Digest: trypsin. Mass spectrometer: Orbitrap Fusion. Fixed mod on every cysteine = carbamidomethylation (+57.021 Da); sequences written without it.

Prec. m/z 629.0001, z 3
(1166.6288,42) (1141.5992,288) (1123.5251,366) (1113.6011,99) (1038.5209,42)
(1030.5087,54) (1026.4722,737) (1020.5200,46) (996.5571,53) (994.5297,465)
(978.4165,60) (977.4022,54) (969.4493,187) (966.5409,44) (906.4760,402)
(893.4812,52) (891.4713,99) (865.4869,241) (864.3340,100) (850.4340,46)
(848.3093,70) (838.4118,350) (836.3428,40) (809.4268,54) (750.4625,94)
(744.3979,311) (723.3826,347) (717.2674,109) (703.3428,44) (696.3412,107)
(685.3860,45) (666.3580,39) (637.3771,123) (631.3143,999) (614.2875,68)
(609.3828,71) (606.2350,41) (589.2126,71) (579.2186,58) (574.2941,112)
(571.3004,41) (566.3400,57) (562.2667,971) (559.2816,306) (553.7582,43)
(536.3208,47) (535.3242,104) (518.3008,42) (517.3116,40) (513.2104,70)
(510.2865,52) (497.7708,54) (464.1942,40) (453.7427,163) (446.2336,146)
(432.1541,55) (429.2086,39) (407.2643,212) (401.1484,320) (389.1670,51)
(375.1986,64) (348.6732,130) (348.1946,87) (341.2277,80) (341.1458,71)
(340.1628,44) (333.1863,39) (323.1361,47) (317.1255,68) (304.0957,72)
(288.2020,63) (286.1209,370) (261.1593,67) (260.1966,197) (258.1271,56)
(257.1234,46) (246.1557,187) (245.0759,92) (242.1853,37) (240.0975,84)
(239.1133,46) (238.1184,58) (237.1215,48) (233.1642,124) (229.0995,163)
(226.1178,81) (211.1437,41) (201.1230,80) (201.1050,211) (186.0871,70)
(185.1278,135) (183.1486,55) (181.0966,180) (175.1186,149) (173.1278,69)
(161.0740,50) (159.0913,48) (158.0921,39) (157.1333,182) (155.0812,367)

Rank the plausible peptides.
ALRPQALDEFIGQAEAR
Probability: 99%
Alternative assignments: n/a

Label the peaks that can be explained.
175.1186 y1 +R; 246.1557 y2 +A; 375.1986 y3 +E; 446.2336 y4 +A; 574.2941 y5 +Q; 631.3143 y6 +G; 744.3979 y7 +I; 891.4713 y8 +F; 185.1278 b2 +AL; 341.2277 b3 +R; 566.3400 b5 +PQ; 637.3771 b6 +A; 750.4625 b7 +L; 865.4869 b8 +D; 994.5297 b9 +E; 497.7708 b9^2; 1141.5992 b10 +F; 571.3004 b10^2; 158.0921 y1-NH3; 429.2086 y4-NH3; 614.2875 y6-NH3; 157.1333 a2; 609.3828 a6; 966.5409 a9; 1113.6011 a10; 257.1234 int(GQA)
Probable co-eluting peptide: MPGMDGMQFLK, charge 2, m/z 627.79; its peaks: 229.0995 b2; 260.1966 y2; 286.1209 b3; 407.2643 y3; 535.3242 y4; 589.2126 b6; 723.3826 y6; 838.4118 y7; 848.3093 b8; 969.4493 y8; 1026.4722 y9; 1123.5251 y10